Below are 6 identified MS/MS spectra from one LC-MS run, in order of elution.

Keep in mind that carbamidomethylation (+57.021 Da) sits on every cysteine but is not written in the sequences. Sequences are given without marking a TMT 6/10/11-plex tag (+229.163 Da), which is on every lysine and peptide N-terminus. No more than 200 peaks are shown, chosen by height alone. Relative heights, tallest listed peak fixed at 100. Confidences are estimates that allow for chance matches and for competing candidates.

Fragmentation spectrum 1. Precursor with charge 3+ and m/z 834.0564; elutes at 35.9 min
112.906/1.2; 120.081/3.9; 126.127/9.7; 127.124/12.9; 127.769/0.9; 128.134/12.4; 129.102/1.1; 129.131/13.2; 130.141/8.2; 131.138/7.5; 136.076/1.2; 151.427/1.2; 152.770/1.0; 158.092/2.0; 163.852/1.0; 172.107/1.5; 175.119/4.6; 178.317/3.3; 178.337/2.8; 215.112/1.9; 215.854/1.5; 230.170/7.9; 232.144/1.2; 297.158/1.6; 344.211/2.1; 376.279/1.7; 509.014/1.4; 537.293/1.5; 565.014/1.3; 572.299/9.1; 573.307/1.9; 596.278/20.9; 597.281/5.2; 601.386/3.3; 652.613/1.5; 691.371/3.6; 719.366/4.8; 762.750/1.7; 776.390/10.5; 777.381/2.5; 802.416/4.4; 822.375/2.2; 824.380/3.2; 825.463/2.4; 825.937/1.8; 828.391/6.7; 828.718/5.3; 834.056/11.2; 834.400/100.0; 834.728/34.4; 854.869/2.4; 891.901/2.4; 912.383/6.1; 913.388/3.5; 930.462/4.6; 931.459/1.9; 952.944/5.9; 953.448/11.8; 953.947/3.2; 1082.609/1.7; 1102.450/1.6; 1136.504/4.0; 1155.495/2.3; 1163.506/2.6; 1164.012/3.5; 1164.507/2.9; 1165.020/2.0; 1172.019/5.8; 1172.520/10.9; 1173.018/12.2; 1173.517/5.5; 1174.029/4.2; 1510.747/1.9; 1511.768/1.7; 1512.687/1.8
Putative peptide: GGGGNFGPGPGSNFRGGSDGYGSGR
Probability: 90%
Monoisotopic mass: 2499.1479 Da
Species: Homo sapiens
Observed mass: 2499.147 Da
Residues whose order the peaks leave open: G1-G2, G3-N5, P8-G9, P10-R15, G16-D19, G20-G24
Labelled peaks: y1 at 175.119, y6 at 596.278, y10 at 912.383, b2 at 344.211, b5 at 572.299, b6 at 719.366, b7 at 776.390, b9 at 930.462, b19++ at 952.944, y1-NH3 at 158.092, y2-NH3 at 215.112, a6 at 691.371, prec+++ at 834.056, imm. F at 120.081, imm. Y at 136.076, tag ion at 230.170, tag reporter at 126.127, tag reporter at 127.124, tag reporter at 128.134, tag reporter at 129.131, tag reporter at 130.141, tag reporter at 131.138, b5 isotope at 573.307, y6 isotope at 597.281, y10 isotope at 913.388, b9 isotope at 931.459, b19++ isotope at 953.448, b19++ 2nd isotope at 953.947

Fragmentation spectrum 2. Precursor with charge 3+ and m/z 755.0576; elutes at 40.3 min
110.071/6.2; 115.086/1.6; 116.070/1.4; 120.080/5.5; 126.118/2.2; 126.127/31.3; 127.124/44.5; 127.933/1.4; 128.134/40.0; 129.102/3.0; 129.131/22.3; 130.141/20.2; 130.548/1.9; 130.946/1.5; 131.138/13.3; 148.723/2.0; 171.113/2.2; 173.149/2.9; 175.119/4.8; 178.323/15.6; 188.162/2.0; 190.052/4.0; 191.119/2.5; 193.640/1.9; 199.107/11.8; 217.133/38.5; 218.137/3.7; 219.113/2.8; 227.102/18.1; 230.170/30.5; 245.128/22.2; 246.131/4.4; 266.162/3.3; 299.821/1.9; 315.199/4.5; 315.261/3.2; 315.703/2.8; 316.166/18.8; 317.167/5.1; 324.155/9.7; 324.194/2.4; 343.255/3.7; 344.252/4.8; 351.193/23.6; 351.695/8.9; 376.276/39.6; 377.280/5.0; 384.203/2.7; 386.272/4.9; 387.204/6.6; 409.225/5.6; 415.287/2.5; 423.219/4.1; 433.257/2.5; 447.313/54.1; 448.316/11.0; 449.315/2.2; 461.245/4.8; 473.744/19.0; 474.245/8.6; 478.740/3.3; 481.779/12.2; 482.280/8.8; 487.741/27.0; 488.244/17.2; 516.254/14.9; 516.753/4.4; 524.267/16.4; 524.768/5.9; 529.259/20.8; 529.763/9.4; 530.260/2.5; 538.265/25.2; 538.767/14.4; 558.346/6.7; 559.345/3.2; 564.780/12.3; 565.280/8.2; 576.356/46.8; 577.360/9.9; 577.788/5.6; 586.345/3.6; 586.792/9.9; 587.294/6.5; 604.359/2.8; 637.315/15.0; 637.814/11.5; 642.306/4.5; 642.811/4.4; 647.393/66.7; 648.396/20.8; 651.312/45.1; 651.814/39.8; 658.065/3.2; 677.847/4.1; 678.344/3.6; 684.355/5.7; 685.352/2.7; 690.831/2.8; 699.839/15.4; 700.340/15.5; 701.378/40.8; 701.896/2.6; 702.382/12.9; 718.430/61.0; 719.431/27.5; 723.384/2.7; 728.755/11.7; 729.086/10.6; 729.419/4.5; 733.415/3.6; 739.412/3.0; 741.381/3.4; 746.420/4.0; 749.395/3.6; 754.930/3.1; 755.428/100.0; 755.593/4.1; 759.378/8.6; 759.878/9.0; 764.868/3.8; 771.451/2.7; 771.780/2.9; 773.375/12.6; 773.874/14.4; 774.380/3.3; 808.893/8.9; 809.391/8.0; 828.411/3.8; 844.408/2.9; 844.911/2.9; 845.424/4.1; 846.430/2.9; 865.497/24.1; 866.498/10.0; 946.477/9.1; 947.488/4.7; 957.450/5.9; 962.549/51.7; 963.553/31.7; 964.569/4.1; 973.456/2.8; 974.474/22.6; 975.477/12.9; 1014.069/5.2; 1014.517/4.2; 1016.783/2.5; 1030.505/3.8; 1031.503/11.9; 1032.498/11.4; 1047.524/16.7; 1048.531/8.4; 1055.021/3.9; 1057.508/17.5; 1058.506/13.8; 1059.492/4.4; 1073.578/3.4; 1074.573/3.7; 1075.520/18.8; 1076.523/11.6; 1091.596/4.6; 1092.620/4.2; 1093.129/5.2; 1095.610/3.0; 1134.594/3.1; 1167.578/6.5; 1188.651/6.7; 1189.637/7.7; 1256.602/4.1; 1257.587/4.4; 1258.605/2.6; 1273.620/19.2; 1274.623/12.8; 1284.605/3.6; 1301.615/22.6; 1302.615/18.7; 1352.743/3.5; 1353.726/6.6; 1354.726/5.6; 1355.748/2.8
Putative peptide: READGSETPEPFAAEAK
Probability: 99%
Monoisotopic mass: 2262.1534 Da
Species: Homo sapiens
Observed mass: 2262.151 Da
Residues whose order the peaks leave open: E2-A3, G5-S6
Labelled peaks: y1 at 376.276, y2 at 447.313, y3 at 576.356, y4 at 647.393, y5 at 718.430, y6 at 865.497, y6++ at 433.257, y7 at 962.549, y7++ at 481.779, y8 at 1091.596, y9 at 1188.651, b1 at 386.272, b1++ at 193.640, b3 at 586.345, b4 at 701.378, b4++ at 351.193, b6 at 845.424, b6++ at 423.219, b7 at 974.474, b7++ at 487.741, b8 at 1075.520, b8++ at 538.265, b9++ at 586.792, b10 at 1301.615, b10++ at 651.312, b11++ at 699.839, b12++ at 773.375, b13++ at 808.893, b14++ at 844.408, y3-H2O at 558.346, y8-H2O at 1073.578, y8-NH3 at 1074.573, b4-NH3 at 684.355, b6-NH3 at 828.411, b7-NH3 at 957.450, b7-H2O++ at 478.740, b8-H2O at 1057.508, b8-H2O++ at 529.259, b9-H2O++ at 577.788, b10-H2O++ at 642.306, b11-H2O++ at 690.831, a7 at 946.477, a8 at 1047.524, a10 at 1273.620, internal-TP-CO at 171.113, internal-FA-CO at 191.119, internal-TP at 199.107, internal-PF-CO at 217.133, internal-FA at 219.113, internal-PE at 227.102, internal-PF at 245.128, internal-PFA at 316.166, internal-PEP at 324.155, internal-PFAA at 387.204, imm. F at 120.080, tag ion at 230.170, tag reporter at 126.118, tag reporter at 126.127, tag reporter at 127.124, tag reporter at 128.134, tag reporter at 129.131, tag reporter at 130.141, tag reporter at 131.138, internal-PF-CO isotope at 218.137, internal-PF isotope at 246.131, internal-PFA isotope at 317.167, b4++ isotope at 351.695, y1 isotope at 377.280, y2 isotope at 448.316, y7++ isotope at 482.280, b7++ isotope at 488.244, b8-H2O++ isotope at 529.763, b8++ isotope at 538.767, y3-H2O isotope at 559.345, y3 isotope at 577.360, b9++ isotope at 587.294, b10-H2O++ isotope at 642.811, y4 isotope at 648.396, b10++ isotope at 651.814, b4-NH3 isotope at 685.352, b11++ isotope at 700.340, b4 isotope at 702.382, y5 isotope at 719.431, b12++ isotope at 773.874, b12++ 2nd isotope at 774.380, b13++ isotope at 809.391, b14++ isotope at 844.911, b6 isotope at 846.430, y6 isotope at 866.498, a7 isotope at 947.488, y7 isotope at 963.553, b7 isotope at 975.477, a8 isotope at 1048.531, b8-H2O isotope at 1058.506, b8 isotope at 1076.523, a10 isotope at 1274.623, b10 isotope at 1302.615

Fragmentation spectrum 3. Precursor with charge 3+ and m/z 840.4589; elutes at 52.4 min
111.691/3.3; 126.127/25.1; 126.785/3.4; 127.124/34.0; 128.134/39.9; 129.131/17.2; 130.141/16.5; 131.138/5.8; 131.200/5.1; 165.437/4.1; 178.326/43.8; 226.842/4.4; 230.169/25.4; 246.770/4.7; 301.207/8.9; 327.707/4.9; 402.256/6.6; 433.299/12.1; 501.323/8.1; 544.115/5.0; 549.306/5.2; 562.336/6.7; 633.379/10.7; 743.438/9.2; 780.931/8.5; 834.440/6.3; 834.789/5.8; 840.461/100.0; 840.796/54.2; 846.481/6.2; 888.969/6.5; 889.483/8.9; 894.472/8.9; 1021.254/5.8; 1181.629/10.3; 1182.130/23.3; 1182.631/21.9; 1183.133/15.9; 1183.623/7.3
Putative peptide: ATVLESEGTRESAINVAEGK
Probability: 99%
Monoisotopic mass: 2518.3644 Da
Species: Homo sapiens
Observed mass: 2518.355 Da
Residues whose order the peaks leave open: L4-E5, S6-E7, G8-I14, G19-K20
Labelled peaks: y2 at 433.299, y3 at 562.336, y4 at 633.379, y6 at 846.481, y13++ at 780.931, y15++ at 888.969, b1 at 301.207, b2 at 402.256, b3 at 501.323, b5 at 743.438, b15++ at 894.472, prec-NH3+++ at 834.789, prec+++ at 840.461, tag ion at 230.169, tag reporter at 126.127, tag reporter at 127.124, tag reporter at 128.134, tag reporter at 129.131, tag reporter at 130.141, tag reporter at 131.138, prec+++ isotope at 840.796

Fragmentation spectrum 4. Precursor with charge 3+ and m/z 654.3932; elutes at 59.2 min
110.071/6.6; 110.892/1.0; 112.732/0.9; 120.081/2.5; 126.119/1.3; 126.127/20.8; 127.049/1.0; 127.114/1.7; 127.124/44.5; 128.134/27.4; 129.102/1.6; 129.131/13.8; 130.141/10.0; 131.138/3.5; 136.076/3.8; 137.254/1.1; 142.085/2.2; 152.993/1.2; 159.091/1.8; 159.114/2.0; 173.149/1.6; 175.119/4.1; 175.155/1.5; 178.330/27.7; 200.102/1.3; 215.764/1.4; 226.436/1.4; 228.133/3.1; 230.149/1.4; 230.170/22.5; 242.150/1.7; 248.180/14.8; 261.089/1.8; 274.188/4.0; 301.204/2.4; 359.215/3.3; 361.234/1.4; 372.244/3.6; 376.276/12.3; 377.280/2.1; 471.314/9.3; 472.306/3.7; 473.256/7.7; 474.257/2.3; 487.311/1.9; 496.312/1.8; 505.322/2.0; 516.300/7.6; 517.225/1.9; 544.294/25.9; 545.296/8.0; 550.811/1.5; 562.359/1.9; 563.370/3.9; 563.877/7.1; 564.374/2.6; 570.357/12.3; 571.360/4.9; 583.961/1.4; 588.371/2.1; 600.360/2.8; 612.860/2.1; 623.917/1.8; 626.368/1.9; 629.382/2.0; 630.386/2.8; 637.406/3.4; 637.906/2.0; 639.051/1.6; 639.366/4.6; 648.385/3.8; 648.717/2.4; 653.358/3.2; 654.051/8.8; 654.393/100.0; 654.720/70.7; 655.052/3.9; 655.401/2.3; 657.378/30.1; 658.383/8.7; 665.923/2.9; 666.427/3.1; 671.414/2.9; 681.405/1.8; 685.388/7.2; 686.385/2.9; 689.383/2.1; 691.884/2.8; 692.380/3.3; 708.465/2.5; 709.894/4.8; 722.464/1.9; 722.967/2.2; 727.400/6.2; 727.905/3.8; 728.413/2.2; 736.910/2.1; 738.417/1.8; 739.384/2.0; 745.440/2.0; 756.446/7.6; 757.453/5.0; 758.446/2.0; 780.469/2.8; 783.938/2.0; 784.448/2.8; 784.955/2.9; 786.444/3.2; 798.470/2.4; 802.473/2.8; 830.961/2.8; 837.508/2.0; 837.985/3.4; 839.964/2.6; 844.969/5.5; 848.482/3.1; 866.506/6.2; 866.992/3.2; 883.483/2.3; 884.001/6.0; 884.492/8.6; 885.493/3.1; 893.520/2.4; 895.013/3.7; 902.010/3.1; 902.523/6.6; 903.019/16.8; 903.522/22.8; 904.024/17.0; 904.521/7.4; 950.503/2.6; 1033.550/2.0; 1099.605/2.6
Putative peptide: ELQWALEKEK
Probability: 90%
Monoisotopic mass: 1960.1602 Da
Species: Homo sapiens
Observed mass: 1960.158 Da
Residues whose order the peaks leave open: A5-L6
Labelled peaks: y1 at 376.276, y2 at 505.322, y4++ at 496.312, y6++ at 588.371, y7++ at 681.405, y8++ at 745.440, b1 at 359.215, b2 at 472.306, b3 at 600.360, b4 at 786.444, b7 at 1099.605, y2-H2O at 487.311, b9-H2O++ at 784.448, a4 at 758.446, prec-H2O+++ at 648.385, imm. W at 159.091, tag ion at 230.170, tag reporter at 126.119, tag reporter at 126.127, tag reporter at 127.124, tag reporter at 128.134, tag reporter at 129.131, tag reporter at 130.141, tag reporter at 131.138, y1 isotope at 377.280, prec-H2O+++ isotope at 648.717, b9-H2O++ isotope at 784.955

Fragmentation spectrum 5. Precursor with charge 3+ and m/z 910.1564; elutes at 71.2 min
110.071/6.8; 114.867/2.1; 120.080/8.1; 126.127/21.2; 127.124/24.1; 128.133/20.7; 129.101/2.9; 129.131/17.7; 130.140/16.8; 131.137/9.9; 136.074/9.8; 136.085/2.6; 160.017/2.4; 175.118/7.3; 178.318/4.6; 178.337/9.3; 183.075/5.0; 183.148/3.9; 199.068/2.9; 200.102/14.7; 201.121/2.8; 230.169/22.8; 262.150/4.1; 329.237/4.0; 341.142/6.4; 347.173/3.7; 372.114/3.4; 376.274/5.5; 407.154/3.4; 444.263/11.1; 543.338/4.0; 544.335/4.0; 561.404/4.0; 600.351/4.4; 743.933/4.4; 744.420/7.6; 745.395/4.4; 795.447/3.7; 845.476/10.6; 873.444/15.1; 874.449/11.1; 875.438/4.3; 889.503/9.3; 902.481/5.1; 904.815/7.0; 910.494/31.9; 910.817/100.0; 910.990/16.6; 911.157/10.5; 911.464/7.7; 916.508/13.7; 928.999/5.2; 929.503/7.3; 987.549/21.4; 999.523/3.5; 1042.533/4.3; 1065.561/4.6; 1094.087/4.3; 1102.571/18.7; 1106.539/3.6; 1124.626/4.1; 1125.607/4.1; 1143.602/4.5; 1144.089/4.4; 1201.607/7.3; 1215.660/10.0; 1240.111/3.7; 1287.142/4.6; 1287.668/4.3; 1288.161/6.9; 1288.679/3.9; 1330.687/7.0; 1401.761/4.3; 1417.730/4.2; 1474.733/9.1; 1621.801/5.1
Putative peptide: VDVGGSEPASLSYLSFEGATKR
Probability: 90%
Monoisotopic mass: 2727.4485 Da
Species: Homo sapiens
Observed mass: 2727.447 Da
Residues whose order the peaks leave open: G5-E7, P8-L14, S15-K21
Labelled peaks: y1 at 175.118, y8 at 1124.626, b1 at 329.237, b2 at 444.263, b3 at 543.338, b4 at 600.351, b7 at 873.444, imm. F at 120.080, imm. Y at 136.074, tag ion at 230.169, tag reporter at 126.127, tag reporter at 127.124, tag reporter at 128.133, tag reporter at 129.131, tag reporter at 130.140, tag reporter at 131.137, b7 isotope at 874.449

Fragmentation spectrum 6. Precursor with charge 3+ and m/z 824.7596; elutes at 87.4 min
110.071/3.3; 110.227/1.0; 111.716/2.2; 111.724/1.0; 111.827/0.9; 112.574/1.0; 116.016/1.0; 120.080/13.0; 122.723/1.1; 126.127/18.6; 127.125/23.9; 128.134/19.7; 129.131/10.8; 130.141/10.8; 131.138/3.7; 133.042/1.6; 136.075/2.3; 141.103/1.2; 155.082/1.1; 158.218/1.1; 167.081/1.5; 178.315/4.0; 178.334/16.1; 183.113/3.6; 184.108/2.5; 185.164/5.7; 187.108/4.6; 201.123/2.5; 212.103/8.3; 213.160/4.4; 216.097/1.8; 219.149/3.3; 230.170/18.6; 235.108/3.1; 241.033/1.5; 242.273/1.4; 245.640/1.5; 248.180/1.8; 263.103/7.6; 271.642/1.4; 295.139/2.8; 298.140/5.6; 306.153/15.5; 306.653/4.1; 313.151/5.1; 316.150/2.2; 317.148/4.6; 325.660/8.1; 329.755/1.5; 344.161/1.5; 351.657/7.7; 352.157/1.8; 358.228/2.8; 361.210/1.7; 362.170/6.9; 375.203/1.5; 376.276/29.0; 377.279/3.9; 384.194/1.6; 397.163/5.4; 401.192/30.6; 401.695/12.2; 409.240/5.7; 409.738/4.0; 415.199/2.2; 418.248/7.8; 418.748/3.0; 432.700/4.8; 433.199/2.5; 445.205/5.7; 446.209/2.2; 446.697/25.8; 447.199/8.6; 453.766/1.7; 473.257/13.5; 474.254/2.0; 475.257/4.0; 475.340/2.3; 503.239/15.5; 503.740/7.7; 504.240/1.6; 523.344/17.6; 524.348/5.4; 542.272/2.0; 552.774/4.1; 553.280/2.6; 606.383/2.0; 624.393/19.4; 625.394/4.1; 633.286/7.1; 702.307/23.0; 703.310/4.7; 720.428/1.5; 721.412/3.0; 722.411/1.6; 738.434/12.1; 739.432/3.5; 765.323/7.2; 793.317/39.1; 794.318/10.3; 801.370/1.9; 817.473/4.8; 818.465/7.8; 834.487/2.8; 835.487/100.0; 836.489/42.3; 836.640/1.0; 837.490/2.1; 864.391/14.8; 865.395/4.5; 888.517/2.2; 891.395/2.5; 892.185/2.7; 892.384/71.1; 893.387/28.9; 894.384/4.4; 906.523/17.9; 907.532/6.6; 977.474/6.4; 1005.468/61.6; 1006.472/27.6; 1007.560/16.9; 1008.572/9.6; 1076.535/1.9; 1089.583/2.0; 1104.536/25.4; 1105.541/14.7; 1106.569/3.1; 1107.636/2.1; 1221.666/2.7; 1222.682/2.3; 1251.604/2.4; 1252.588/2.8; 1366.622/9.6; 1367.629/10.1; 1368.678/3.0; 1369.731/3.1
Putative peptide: GADCCVLVFDVTAPNTFK
Probability: 99%
Monoisotopic mass: 2471.2594 Da
Species: Homo sapiens
Observed mass: 2471.257 Da
Residues whose order the peaks leave open: G1-A2, V11-T12
Labelled peaks: y1 at 376.276, y2 at 523.344, y3 at 624.393, y4 at 738.434, y5 at 835.487, y5++ at 418.248, y6 at 906.523, y6++ at 453.766, y9 at 1221.666, b2 at 358.228, b3 at 473.257, b4 at 633.286, b5 at 793.317, b6 at 892.384, b7 at 1005.468, b8 at 1104.536, b9 at 1251.604, b10 at 1366.622, y3-H2O at 606.383, y4-H2O at 720.428, y4-NH3 at 721.412, y4-NH3++ at 361.210, y5-H2O at 817.473, y5-NH3 at 818.465, y5-H2O++ at 409.240, y6-H2O at 888.517, a5 at 765.323, a6 at 864.391, a7 at 977.474, a8 at 1076.535, internal-VT-H2O at 183.113, internal-PN-CO at 184.108, internal-VL-CO at 185.164, internal-VT at 201.123, internal-PN at 212.103, internal-VL at 213.160, internal-NT at 216.097, internal-FD-CO at 235.108, internal-FD at 263.103, internal-PNT-H2O at 295.139, internal-DVT-H2O at 298.140, internal-PNT at 313.151, internal-DVT at 316.150, internal-VFD at 362.170, internal-LVFD at 475.257, imm. F at 120.080, imm. C(cam) at 133.042, tag ion at 230.170, tag reporter at 126.127, tag reporter at 127.125, tag reporter at 128.134, tag reporter at 129.131, tag reporter at 130.141, tag reporter at 131.138, y1 isotope at 377.279, y5-H2O++ isotope at 409.738, y5++ isotope at 418.748, y2 isotope at 524.348, y3 isotope at 625.394, y4-NH3 isotope at 722.411, y4 isotope at 739.432, b5 isotope at 794.318, y5 isotope at 836.489, y5 2nd isotope at 837.490, a6 isotope at 865.395, b6 isotope at 893.387, b6 2nd isotope at 894.384, y6 isotope at 907.532, b7 isotope at 1006.472, b8 isotope at 1105.541, b10 isotope at 1367.629

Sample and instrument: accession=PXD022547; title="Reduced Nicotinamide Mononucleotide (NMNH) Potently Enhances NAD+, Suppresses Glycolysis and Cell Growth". The sample analysed here came from Homo sapiens. Sample conditions: material: cultured cells. Peptides were produced with trypsin as the protease. MS2 spectra: HCD, acquired on Orbitrap Fusion Lumos.